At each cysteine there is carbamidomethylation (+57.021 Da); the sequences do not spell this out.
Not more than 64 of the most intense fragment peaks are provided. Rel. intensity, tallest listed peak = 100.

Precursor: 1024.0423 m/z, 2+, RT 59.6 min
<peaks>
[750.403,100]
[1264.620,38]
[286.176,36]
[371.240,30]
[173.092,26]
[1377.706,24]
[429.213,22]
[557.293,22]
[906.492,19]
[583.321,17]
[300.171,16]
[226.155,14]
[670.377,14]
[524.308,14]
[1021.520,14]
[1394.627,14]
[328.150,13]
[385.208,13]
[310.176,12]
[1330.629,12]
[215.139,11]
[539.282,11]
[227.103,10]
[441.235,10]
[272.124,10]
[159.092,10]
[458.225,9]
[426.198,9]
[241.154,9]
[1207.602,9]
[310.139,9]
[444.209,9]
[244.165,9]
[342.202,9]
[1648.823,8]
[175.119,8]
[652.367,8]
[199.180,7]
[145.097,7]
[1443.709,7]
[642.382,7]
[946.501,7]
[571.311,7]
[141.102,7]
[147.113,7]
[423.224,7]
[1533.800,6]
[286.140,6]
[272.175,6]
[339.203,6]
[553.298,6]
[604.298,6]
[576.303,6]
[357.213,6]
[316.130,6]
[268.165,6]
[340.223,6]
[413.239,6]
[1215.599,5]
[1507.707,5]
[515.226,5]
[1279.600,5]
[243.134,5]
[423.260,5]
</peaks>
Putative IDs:
1) TAIIDGVIGWDGVPETLYK	very high, 99%
PTMs: none
Elemental formula: C95H147N21O29
Bonds covered: 15 of 18
Source protein: Anaerobic nitric oxide reductase flavorubredoxin NorV (norV, L7VTC7)
Residues: 44-62
Neutral mass: 2046.070 Da
Peak annotations:
750.403	y6
1264.620	y11
286.176	b3
173.092	b2
1377.706	y12
906.492	y8
670.377	b7
524.308	y4
1021.520	y9
328.150	internal PET
385.208	internal IDGV
310.176	y2
215.139	internal TL
227.103	internal PE
441.235	internal PETL
272.124	internal DGV
159.092	W immonium
1207.602	y10
310.139	internal PET-18
342.202	internal IID
1648.823	y15
652.367	b7-18
145.097	a2
642.382	a7
571.311	b6
147.113	y1
1533.800	y14
286.140	internal IDG
553.298	b6-18
604.298	y10(2+)
268.165	b3-18
413.239	internal AIID
423.260	y3
Apparently also in the isolation window: IWELIDAM(ox)DSYIPDPVR (2+, m/z 1025.01): y1 175.119, b2 300.171, y3 371.240, b3 429.213, y5 583.321, y8 946.501, y11 1279.600, y12 1394.627, y13 1507.707

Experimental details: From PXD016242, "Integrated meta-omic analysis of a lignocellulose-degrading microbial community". Sample details: organism: SEM1b microbial consortium (Ruminiclostridium thermocellum, Coprothermobacter proteolyticus, Methanothermobacter thermautotrophicus and others); material: cells from culture; medium: spruce cellulose medium; time: 23 h. Proteolytic enzyme: trypsin. Instrument = Q Exactive; fragmentation = HCD.